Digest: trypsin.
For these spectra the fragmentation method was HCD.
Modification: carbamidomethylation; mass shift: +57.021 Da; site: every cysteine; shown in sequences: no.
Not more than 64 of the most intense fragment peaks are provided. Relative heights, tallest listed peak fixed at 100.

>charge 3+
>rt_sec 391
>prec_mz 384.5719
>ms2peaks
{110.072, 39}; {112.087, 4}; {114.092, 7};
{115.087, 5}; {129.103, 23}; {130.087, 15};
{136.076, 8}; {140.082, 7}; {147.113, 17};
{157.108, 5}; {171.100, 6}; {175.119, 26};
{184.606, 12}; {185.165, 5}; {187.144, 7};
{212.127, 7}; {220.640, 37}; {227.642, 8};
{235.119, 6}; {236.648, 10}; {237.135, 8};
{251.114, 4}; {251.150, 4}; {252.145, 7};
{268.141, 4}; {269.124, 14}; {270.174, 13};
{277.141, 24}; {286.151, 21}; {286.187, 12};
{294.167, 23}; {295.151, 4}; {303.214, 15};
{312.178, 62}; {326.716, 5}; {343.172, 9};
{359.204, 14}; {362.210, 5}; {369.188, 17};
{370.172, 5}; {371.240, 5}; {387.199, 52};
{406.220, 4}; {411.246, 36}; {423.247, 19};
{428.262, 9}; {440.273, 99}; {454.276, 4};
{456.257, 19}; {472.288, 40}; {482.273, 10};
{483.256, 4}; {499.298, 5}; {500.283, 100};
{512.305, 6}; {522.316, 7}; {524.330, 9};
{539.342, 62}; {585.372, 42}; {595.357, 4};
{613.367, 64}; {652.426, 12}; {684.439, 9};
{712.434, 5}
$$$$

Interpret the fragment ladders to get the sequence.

The precursor m/z of 384.5719 at charge 3+ translates to a neutral mass of 1150.694 Da.

Stepping through the y ions from the C-terminus, beginning from water plus a proton (19.018):
y1 147.113: +128.095 = K
y2 303.214: +156.101 = R
y3 440.273: +137.059 = H
y4 539.342: +99.069 = V
y5 652.426: +113.084 = L/I
The gap from the last y ion to the whole peptide (MH+) is 499.28, which corresponds to a gap, left open

b ions, from the N-terminus, starting at a proton (1.007):
b2 286.151: +285.144 = a gap that fits E + R, or V + W (order open)
b3 387.199: +101.048 = T
b4 500.283: +113.084 = L/I
b5 613.367: +113.084 = L/I
b6 712.434: +99.067 = V
Beyond the last b ion, up to the whole peptide (MH+, less water): 421.26 = a gap, left open

Together the steps give (285.144 Da)TLLVHRK, with each open stretch written as its mass. Read L as L or I.

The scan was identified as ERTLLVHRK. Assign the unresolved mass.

285.144: ER, 285.144 by calculation
The whole peptide comes to 1150.693 Da, against 1150.694 measured.

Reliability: 99%
Ion assignments: 500.283 b4, 440.273 y3, 613.367 b5, 539.342 y4, 387.199 b3, 585.372 a5, 472.288 a4, 110.072 imm H, 220.640 y3(2+), 294.167 internal HR, 129.103 y1-H2O, 286.151 b2, 423.247 y3-NH3, 147.113 y1, 369.188 b3-H2O, 303.214 y2, 130.087 y1-NH3, 269.124 b2-NH3, 359.204 a3, 270.174 y4(2+), 652.426 y5, 286.187 y2-NH3, 482.273 b4-H2O, 684.439 a6, 237.135 internal VH, 522.316 y4-NH3, 212.127 y3-NH3(2+), 712.434 b6, 370.172 b3-NH3, 326.716 y5(2+), 371.240 internal RTL, 268.141 b2-H2O, 112.087 imm R-NH3, 483.256 b4-NH3, 595.357 b5-H2O